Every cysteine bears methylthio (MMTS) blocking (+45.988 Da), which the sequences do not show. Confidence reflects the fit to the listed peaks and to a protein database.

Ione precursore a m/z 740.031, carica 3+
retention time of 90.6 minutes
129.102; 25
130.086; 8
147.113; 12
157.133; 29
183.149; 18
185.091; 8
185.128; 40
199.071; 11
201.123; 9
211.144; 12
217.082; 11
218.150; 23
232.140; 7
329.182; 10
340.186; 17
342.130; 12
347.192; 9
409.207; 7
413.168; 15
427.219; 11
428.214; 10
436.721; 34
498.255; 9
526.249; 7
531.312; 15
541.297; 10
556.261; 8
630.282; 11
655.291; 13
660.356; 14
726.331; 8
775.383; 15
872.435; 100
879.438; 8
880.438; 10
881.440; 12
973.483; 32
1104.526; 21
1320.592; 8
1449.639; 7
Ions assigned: 129.102 (y1-H2O), 130.086 (y1-NH3), 147.113 (y1), 157.133 (a2), 183.149 (internal PI-CO), 185.091 (internal SP), 185.128 (b2), 199.071 (internal ES-H2O), 201.123 (y2-NH3), 211.144 (internal PI), 217.082 (internal ES), 218.150 (y2), 329.182 (y3-H2O), 340.186 (internal PIE), 342.130 (internal PDE), 347.192 (y3), 413.168 (internal PDEA), 427.219 (internal SPIE), 436.721 (y8++), 526.249 (internal PDEAL), 531.312 (y5), 541.297 (b6-H2O), 556.261 (internal PIESE), 655.291 (internal PDEALE), 660.356 (y6), 775.383 (y7), 872.435 (y8), 973.483 (y9), 1104.526 (y10), 1320.592 (y12), 1449.639 (y13)
Leading candidate: IAISSSPIESEMTPDEALEAK (prob. 0.99)
Formula: C94H156N22O37S
Matched intensity: 87%
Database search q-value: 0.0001
Taxon: Marchantia polymorpha

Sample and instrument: Sample: Marchantia polymorpha. The peptides come from proteins digested with trypsin. Instrument and fragmentation method: Orbitrap Exploris 480, HCD.